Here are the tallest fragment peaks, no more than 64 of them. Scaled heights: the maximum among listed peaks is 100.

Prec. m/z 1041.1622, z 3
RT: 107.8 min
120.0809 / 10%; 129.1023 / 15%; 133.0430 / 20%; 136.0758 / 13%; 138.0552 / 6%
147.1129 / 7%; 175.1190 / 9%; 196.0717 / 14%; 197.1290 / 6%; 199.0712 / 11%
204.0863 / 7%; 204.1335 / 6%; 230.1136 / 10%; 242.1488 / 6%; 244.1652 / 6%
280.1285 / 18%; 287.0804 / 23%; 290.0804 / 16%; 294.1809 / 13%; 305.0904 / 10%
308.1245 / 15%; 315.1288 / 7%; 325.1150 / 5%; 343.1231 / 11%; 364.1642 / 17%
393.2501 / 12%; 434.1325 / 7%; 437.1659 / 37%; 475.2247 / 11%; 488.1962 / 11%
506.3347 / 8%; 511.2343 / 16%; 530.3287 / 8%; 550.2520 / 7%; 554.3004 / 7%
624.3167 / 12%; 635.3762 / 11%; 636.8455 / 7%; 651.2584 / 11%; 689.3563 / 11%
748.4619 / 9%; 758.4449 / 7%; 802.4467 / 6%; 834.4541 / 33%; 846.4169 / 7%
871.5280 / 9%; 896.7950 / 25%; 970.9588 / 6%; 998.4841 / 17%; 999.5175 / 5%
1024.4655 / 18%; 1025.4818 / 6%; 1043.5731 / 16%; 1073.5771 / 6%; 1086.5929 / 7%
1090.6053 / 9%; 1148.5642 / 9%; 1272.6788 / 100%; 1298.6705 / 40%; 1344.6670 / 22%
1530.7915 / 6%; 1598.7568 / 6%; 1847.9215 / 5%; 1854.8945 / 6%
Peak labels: 147.11 (y(1) +K), 204.13 (y(2) +G), 364.16 (y(3) +C[Carbamidomethyl]), 511.23 (y(4) +F), 624.32 (y(5) +L), 834.45 (y(7) +PI), 1090.61 (y(9) +QK), 1530.79 (y(14)), 970.96 (y(17) 2+ +SYC[Carbamidomethyl]), 1148.56 (y(20) 2+ +LEI), 1344.67 (y(24) 2+), 305.09 (b(3) +GSC[Carbamidomethyl]), 434.13 (b(4) +E), 129.10 (y(1)-H2O), 1073.58 (y(9)-NH3), 287.08 (b(3)-H2O), 294.18 (int(PPV)), 393.25 (int(PPVV)), 506.33 (int(PPVVL)), 635.38 (int(PPVVLE)), 120.08 (immonium F), 133.04 (immonium C(cam)), 136.08 (immonium Y)
Putative peptide: GSC[Carbamidomethyl]EPPVVLEISYC[Carbamidomethyl]GGPNDQKPILFC[Carbamidomethyl]GK (good)
Mods: carbamidomethylation on C3, carbamidomethylation on C14 and carbamidomethylation on C26 | Formula: C136H213N35O43S3 | Calculated mass: 3120.4719 Da | Mass error: -2.3 ppm | Protein: Cytosol aminopeptidase (GEV33_010613, A0A8J6HCZ0) | Position in protein: 256-283 | Precursor neutral mass: 3120.465 Da | Stretches of unproven order: G1-C3, P5-V8, L9-I11, S12-C14, G15-D19, Q20-K21, P22-I23

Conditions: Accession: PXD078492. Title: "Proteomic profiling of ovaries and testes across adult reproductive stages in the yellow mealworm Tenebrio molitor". The sample was sourced from Tenebrio molitor. Protease for the digest: trypsin. Instrument: Q Exactive HF; fragmentation: HCD.